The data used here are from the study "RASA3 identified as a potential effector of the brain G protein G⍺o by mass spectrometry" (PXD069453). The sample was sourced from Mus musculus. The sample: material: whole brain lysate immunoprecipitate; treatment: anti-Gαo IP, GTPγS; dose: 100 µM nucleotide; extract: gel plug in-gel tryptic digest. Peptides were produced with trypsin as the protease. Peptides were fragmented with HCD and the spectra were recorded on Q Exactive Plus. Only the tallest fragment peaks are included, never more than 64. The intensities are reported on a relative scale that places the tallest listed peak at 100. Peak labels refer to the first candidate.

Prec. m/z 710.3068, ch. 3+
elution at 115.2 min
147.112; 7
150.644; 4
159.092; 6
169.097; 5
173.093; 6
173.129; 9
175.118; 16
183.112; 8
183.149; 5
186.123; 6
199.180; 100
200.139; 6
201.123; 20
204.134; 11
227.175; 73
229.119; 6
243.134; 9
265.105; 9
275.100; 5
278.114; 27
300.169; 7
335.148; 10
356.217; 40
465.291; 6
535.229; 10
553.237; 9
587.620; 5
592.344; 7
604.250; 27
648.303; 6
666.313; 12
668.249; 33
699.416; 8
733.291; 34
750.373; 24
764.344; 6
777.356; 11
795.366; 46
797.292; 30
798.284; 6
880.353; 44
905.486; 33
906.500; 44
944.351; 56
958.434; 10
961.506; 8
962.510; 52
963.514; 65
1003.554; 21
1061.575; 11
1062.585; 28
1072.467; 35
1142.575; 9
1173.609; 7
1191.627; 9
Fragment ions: 175.12 y1 +R | 335.15 y2 +C[Carbamidomethyl] | 668.25 y5 +GM[Oxidation]E | 797.29 y6 +E | 944.35 y7 +F | 553.24 b5 | 666.31 b6 +L | 795.37 b7 +E | 958.43 b8 +Y | 1072.47 b9 +N | 604.25 y5-64 | 733.29 y6-64 | 535.23 b5-18 | 648.30 b6-18 | 777.36 b7-18
Likeliest peptide: [Acetyl]-THNSALEYNIFEGM[Oxidation]EC[Carbamidomethyl]R, medium
Neutral mass: 2127.899 Da